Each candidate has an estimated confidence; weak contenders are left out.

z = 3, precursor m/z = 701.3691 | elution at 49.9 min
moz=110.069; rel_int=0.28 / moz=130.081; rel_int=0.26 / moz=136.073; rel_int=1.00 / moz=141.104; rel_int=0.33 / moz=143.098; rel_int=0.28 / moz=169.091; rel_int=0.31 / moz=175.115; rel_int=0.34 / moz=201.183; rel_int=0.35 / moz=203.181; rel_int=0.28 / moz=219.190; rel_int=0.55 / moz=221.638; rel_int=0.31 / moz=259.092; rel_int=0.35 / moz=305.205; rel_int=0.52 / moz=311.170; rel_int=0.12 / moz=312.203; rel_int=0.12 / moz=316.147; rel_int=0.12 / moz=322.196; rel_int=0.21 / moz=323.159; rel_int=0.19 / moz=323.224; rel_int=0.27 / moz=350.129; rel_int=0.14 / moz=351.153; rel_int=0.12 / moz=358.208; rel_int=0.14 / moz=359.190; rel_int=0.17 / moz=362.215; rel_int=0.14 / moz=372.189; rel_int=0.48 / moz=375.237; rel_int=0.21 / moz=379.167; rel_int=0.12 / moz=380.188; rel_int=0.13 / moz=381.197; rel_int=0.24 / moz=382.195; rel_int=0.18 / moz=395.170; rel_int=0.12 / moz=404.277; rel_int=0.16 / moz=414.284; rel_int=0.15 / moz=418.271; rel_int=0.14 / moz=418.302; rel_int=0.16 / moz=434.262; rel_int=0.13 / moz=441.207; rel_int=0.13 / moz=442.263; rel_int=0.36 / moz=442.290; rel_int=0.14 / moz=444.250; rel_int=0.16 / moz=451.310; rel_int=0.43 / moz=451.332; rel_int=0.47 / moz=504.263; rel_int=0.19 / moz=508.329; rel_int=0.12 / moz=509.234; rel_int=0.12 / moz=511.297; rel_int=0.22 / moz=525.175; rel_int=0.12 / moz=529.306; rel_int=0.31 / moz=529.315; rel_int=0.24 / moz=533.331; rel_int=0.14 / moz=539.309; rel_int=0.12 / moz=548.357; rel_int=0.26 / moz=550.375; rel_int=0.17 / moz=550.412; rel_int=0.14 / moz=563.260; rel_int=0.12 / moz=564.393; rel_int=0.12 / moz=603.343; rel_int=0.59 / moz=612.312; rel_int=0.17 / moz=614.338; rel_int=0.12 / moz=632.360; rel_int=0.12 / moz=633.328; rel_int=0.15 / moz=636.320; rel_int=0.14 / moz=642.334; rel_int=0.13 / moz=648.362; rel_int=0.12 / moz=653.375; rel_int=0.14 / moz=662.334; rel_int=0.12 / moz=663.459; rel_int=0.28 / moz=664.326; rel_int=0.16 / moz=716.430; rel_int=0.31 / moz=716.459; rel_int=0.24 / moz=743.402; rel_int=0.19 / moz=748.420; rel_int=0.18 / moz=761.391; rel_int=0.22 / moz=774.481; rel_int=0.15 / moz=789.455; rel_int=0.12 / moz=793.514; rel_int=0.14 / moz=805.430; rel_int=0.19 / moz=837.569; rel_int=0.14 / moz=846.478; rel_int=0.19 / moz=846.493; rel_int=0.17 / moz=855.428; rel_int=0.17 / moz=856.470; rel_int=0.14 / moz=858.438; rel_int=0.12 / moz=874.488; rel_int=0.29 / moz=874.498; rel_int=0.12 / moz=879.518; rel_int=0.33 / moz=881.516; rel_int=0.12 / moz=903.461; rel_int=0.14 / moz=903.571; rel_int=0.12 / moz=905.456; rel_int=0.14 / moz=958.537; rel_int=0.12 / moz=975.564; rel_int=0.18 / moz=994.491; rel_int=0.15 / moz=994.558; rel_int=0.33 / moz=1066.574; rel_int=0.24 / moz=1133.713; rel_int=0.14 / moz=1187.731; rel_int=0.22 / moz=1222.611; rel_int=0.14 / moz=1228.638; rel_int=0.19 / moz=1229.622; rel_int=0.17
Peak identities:
ion	m/z
y3	375.237
y5	603.343
y6	716.430
y10	1228.638
b1	442.263
b1^2	221.638
b2	529.306
b4	761.391
b4^2	381.197
b5	874.488
b8^2	612.312
y3-NH3	358.208
b2-H2O	511.297
b3-H2O	642.334
b4-H2O^2	372.189
b5-H2O	856.470
b12-H2O^2	855.428
a1	414.284
a3	632.360
a5	846.478
H immonium	110.069
Y immonium	136.073
Top candidate: [iTRAQ8plex]-HSMTLYADYIVESLR (near certain)
PTMs: an iTRAQ 8-plex tag on the N-terminus
Molecular formula: C87[13C]7H148N23[15N]O28S
Calculated mass: 2101.0821 Da
Error: +1.6 ppm
Matched intensity: 29%
Cleavages seen: 8 of 14
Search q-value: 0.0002
Stretches of unproven order: M3-T4, Y6-D8, V11-E12, S13-R15

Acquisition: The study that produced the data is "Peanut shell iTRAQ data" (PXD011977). Origin (species): Arachis hypogaea. Conditions of this sample: run type: fraction series; material: shell; extract: high-pH reversed-phase peptide fraction; itraq channels: mixed treatment conditions. Cleaved with trypsin. Mass spectrometer: TripleTOF 5600.